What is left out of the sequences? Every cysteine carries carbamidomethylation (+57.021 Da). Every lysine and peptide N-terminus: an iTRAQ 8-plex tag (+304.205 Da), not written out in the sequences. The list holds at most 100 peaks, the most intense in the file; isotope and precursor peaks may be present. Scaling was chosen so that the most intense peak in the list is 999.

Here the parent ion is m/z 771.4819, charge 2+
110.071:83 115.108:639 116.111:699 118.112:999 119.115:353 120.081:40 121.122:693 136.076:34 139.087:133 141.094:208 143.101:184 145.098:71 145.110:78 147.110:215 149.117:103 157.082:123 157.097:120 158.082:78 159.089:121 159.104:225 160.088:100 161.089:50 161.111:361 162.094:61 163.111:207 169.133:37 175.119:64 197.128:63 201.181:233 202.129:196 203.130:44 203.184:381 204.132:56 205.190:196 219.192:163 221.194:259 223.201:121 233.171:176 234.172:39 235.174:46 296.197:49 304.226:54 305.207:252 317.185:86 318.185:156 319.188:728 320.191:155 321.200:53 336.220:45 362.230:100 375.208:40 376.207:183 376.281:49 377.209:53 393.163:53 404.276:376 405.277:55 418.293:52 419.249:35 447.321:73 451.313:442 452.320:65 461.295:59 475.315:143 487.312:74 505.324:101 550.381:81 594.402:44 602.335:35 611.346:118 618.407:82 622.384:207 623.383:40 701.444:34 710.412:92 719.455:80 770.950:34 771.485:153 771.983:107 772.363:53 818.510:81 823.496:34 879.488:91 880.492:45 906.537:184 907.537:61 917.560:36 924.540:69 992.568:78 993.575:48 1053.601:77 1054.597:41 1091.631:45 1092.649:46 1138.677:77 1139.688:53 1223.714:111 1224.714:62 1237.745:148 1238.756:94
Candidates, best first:
- VTLTCLVK - 99%
Mods: only the fixed ones
Molecular formula: C55[13C]14H124N16[15N]2O18S
Error: +1.3 ppm
Intensity explained: 41%
Cleavages seen: 7 of 7
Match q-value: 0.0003
Precursor neutral mass: 1540.949 Da
Order taken from the database: none
Labelled peaks:
115.11 → reporter
116.11 → reporter
118.11 → reporter
119.12 → reporter
121.12 → reporter
305.21 → intact tag
376.28 → a1+
404.28 → b1+
405.28 → b1+ iso1
451.31 → y1+
452.32 → y1+ iso1
487.31 → b2-H2O+
505.32 → b2+
550.38 → y2+
618.41 → b3+
701.44 → b4-H2O+
719.46 → b4+
823.50 → y4+
879.49 → b5+
880.49 → b5+ iso1
906.54 → y5-H2O+
907.54 → y5-H2O+ iso1
924.54 → y5+
992.57 → b6+
993.58 → b6+ iso1
1091.63 → b7+
1138.68 → y7+
1139.69 → y7+ iso1

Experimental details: The sample was sourced from Sus scrofa domesticus. Cleaved with trypsin. These are HCD spectra acquired on Orbitrap Fusion.